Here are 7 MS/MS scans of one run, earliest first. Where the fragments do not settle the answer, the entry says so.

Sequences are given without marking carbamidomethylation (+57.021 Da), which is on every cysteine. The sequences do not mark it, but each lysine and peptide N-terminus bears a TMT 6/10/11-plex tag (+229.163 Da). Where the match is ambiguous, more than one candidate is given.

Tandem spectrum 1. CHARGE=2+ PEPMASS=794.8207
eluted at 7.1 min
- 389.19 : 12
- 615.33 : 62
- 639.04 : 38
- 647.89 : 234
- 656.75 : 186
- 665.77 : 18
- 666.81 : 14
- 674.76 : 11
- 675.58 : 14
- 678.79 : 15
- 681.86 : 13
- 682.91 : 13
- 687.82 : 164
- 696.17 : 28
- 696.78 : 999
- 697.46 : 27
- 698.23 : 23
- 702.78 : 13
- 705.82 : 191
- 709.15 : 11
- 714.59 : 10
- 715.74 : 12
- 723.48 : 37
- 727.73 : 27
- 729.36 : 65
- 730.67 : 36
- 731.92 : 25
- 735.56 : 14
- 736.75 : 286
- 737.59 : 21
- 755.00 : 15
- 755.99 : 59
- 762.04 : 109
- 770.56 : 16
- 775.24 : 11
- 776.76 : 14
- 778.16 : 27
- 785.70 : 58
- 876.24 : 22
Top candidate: SS[Phospho]RS[Phospho]S[Phospho]PELTR 0.20; else S[Phospho]SRS[Phospho]S[Phospho]PELTR 0.20; else S[Phospho]S[Phospho]RSS[Phospho]PELTR 0.20
The site of the modification is ambiguous.
Assignments under the best match:
* 615.33 = y5
* 876.24 = b5-98

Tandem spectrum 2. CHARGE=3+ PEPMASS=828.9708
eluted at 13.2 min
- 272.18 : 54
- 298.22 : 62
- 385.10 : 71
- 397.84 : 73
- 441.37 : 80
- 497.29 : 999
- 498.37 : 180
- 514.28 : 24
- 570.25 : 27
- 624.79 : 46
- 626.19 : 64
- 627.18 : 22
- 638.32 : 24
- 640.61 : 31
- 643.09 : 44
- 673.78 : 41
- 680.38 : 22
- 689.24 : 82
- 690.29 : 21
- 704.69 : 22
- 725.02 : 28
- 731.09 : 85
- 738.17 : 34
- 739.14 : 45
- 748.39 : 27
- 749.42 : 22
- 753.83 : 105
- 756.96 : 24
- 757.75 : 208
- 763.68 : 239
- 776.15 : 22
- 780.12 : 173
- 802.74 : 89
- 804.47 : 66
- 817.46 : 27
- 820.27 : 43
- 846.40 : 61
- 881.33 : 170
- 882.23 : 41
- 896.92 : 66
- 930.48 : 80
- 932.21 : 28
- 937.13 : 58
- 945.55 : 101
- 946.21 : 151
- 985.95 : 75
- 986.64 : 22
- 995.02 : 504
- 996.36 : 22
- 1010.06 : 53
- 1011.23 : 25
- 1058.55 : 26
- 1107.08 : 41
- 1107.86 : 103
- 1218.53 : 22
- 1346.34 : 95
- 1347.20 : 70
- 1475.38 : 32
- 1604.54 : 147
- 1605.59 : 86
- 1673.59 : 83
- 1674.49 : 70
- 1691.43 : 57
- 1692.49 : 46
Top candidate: AADS[Phospho]S[Phospho]DS[Phospho]DGAEESPAEPGAPR 0.80
Assignments:
* 272.18 = y2
* 397.84 = y8(2+)
* 441.37 = y9(2+)
* 497.29 = y5
* 498.37 = y5 M+1
* 570.25 = y11(2+)
* 624.79 = b10-98(2+)
* 673.78 = b10(2+)
* 680.38 = y7-17
* 689.24 = b11-98(2+)
* 738.17 = b11(2+)
* 753.83 = b12-98(2+)
* 802.74 = b12(2+)
* 881.33 = y9 or b15-98(2+)
* 930.48 = b15(2+)
* 946.21 = b16-98(2+)
* 985.95 = b16-18(2+)
* 995.02 = b16(2+)
* 1058.55 = b19-98(2+)
* 1107.08 = b20-98(2+)
* 1107.86 = b19(2+)
* 1346.34 = b10
* 1347.20 = b10 M+1
* 1475.38 = b11
* 1604.54 = b12
* 1605.59 = b12 M+1
* 1673.59 = b13-18
* 1674.49 = b13-18 M+1
* 1691.43 = b13
* 1692.49 = b13 M+1

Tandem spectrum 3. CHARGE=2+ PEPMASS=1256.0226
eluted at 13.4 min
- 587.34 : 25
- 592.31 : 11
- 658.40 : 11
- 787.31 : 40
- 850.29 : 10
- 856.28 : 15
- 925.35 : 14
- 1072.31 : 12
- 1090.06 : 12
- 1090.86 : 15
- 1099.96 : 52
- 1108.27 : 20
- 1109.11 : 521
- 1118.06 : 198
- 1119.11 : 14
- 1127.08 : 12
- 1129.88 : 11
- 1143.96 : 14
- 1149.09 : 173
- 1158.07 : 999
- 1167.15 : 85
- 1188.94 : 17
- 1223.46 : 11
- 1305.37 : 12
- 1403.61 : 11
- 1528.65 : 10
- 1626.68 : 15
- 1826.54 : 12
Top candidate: KAES[Phospho]S[Phospho]S[Phospho]DEEEESEK 0.90
Mass error: -2.1 ppm
Organism: Homo sapiens
Order taken from the database: A2-E3, S4-E11, S12-K14
Assignments:
* 587.34 = b1
* 592.31 = y3
* 787.31 = b3
* 1305.37 = b7-98
* 1826.54 = y13-98

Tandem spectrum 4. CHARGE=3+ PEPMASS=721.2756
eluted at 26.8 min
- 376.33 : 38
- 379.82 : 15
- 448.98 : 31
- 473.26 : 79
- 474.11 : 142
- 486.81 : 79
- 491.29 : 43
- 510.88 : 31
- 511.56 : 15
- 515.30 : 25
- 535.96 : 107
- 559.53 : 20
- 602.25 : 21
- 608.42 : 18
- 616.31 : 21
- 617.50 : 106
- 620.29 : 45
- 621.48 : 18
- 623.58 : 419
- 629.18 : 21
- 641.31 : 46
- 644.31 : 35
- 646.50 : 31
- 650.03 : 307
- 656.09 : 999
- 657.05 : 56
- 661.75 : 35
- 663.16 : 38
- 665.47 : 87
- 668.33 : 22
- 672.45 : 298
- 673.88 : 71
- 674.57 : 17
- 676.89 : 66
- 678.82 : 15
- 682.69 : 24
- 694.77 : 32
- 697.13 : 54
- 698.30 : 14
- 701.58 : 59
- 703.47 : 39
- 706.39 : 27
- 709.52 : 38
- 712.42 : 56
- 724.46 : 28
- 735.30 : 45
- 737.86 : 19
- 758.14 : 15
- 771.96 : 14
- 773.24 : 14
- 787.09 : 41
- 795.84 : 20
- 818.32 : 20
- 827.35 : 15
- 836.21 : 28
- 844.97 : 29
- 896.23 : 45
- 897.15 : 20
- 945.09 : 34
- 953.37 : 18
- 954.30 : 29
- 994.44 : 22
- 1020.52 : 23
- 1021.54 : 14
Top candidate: FDHES[Phospho]S[Phospho]PGT[Phospho]DEDK 0.90
Mass error: -2.2 ppm
Organism: Homo sapiens
Order taken from the database: F1-H3, E4-S6, P7-G8
Assignments:
* 376.33 = y1
* 473.26 = y2-18
* 474.11 = b2-18 or y2-17
* 491.29 = y2
* 535.96 = y7(2+)
* 602.25 = y3-18
* 620.29 = y3
* 621.48 = y3 M+1
* 623.58 = b8(2+)
* 629.18 = b3
* 665.47 = b9-98(2+)
* 735.30 = y4
* 818.32 = y5-98
* 994.44 = b6-98

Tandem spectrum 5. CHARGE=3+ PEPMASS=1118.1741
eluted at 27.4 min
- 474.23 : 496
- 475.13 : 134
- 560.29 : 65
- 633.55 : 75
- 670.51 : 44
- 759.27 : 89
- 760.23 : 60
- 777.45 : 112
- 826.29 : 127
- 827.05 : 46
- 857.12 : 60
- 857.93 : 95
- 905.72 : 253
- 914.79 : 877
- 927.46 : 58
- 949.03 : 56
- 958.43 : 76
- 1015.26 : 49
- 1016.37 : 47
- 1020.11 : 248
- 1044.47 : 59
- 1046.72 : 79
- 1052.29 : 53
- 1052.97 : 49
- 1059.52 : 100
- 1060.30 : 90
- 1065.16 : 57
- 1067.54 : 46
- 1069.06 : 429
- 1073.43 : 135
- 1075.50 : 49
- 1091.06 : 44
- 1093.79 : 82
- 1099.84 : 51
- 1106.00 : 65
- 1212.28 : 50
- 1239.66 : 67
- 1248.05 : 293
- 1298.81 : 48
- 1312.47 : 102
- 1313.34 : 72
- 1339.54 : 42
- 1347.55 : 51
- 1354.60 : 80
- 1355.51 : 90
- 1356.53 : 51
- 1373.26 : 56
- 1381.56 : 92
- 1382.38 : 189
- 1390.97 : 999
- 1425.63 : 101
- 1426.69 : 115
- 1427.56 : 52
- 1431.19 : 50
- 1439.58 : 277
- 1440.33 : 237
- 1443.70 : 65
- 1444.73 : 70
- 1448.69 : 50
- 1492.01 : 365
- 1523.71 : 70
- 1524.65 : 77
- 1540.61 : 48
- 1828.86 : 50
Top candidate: EDPQ[Deamidated]ARPLEGSSSEDSPPEGQAPPS[Phospho]HSPR isolated at M+1 0.40; else EDPQARPLEGSSSEDSPPEGQAPPSHS[Phospho]PR isolated at M+2 0.20; else EDPQARPLEGSSSEDS[Phospho]PPEGQAPPSHSPR isolated at M+2 0.10; else EDPQARPLEGSSSEDSPPEGQAPPS[Phospho]HSPR isolated at M+2 0.05
Assignments under the best match:
* 474.23 = b2
* 475.13 = b2 M+1
* 759.27 = y7-98
* 914.79 = b15(2+)
* 927.46 = b6
* 1248.05 = b22(2+)
* 1339.54 = y12
* 1382.38 = y26-18(2+)
* 1390.97 = y26(2+)
* 1425.63 = y14-98
* 1439.58 = y27(2+)
* 1492.01 = b27-98(2+)
* 1523.71 = y14
* 1524.65 = y14 M+1
* 1828.86 = b15

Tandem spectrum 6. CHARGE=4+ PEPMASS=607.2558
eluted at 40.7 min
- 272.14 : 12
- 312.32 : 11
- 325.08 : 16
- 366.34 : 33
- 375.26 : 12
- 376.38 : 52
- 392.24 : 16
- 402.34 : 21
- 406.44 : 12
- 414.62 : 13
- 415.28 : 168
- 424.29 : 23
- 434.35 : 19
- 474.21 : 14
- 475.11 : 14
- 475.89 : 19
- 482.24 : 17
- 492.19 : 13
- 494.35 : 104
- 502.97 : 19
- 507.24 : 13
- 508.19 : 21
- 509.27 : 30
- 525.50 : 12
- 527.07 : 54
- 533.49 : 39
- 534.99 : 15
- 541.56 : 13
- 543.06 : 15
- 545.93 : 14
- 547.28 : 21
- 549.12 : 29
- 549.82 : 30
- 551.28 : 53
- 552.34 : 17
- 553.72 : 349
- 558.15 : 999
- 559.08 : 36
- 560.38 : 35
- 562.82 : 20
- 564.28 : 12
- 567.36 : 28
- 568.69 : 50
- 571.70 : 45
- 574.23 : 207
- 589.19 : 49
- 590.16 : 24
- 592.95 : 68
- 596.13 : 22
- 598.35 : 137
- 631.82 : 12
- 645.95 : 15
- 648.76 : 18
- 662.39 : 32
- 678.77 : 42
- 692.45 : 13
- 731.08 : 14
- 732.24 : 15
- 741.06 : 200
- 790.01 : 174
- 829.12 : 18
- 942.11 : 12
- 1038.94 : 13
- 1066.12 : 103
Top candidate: DHS[Phospho]PTPSVFNS[Phospho]DEERYR isolated at M+1 0.35; else DHS[Phospho]PTPS[Phospho]VFNSDEERYR isolated at M+1 0.30; else DHSPT[Phospho]PSVFNS[Phospho]DEERYR isolated at M+1 0.10; else DHS[Phospho]PT[Phospho]PSVFNSDEERYR isolated at M+1 0.05
The site of the modification is ambiguous.
Assignments under the best match:
* 415.28 = b5-18(2+)
* 494.35 = y3
* 527.07 = y12(3+)
* 551.28 = b3-98
* 552.34 = b3-98 M+1
* 741.06 = y12-98(2+) or y11(2+)
* 790.01 = y12(2+)

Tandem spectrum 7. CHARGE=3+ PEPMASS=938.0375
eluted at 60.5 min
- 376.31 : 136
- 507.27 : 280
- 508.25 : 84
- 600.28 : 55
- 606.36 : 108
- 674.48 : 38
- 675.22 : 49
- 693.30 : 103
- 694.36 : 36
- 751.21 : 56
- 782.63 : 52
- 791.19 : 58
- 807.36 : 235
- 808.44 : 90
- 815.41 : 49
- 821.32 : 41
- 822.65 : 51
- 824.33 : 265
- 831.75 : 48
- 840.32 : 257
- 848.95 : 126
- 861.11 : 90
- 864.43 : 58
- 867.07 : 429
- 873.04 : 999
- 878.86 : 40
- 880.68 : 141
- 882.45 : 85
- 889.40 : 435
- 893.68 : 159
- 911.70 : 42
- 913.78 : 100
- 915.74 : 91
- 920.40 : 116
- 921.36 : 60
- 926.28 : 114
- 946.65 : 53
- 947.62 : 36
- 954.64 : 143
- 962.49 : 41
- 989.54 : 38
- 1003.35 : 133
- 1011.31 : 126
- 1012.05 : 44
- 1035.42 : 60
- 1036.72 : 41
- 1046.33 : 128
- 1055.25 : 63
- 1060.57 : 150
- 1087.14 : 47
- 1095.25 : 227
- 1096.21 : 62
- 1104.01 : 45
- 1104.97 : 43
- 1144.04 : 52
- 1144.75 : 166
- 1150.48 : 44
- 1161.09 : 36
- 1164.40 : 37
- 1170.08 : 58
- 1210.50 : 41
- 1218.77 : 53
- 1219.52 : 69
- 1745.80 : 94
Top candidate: RVDS[Phospho]DS[Phospho]DS[Phospho]DSEDDINSVMK 0.40; else RVDS[Phospho]DS[Phospho]DSDS[Phospho]EDDINSVMK 0.25; else RVDS[Phospho]DSDS[Phospho]DS[Phospho]EDDINSVMK 0.20; else RVDSDS[Phospho]DS[Phospho]DS[Phospho]EDDINSVMK 0.10
The site of the modification is ambiguous.
Organism: Homo sapiens
Assignments under the best match:
* 376.31 = y1
* 507.27 = y2
* 508.25 = y2 M+1
* 600.28 = b3
* 606.36 = y3
* 693.30 = y4
* 694.36 = y4 M+1
* 782.63 = b11-98(2+)
* 807.36 = y5
* 808.44 = y5 M+1
* 822.65 = b11-18(2+)
* 831.75 = b11(2+)
* 840.32 = b12-98(2+)
* 880.68 = b12-17(2+) or b12-18(2+)
* 882.45 = y13(2+) or b5
* 889.40 = b12(2+)
* 920.40 = y6
* 921.36 = y6 M+1
* 946.65 = b13(2+)
* 954.64 = b14-98(2+)
* 1003.35 = b14(2+)
* 1011.31 = b15-98(2+)
* 1035.42 = y7
* 1060.57 = b15(2+)
* 1095.25 = b16-17(2+) or b16-18(2+)
* 1104.01 = b16(2+)
* 1144.75 = b17-18(2+) or b17-17(2+)
* 1150.48 = y8
* 1170.08 = b18-98(2+)
* 1218.77 = b18(2+)

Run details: This one is from Homo sapiens. The sample: strain: HEK293T; material: cells; extract: phosphopeptide enrichment (Fe-NTA); fraction: 2. Digestion of the proteins employed trypsin. Mass spectrometer: Orbitrap Fusion Lumos. Fragmentation method: CID. The fragment scans are low resolution (about ±0.5 m/z).